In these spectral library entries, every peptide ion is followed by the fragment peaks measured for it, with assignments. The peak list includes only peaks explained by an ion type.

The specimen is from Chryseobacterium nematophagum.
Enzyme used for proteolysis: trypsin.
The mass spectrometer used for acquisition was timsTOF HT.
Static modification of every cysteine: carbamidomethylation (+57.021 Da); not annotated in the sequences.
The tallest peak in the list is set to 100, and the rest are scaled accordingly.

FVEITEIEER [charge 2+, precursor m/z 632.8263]
247.142	6	b2
304.166	4	y2
326.172	2	int. EIT-H2O
344.184	2	int. EIT
376.188	13	b3
433.207	6	y3
546.288	18	y4
657.322	3	y5-H2O
675.332	27	y5
758.378	2	y6-H2O
776.379	79	y6
889.467	45	y7
1000.503	5	y8-H2O
1018.508	100	y8
1117.583	5	y9
Estimated probability: 0.99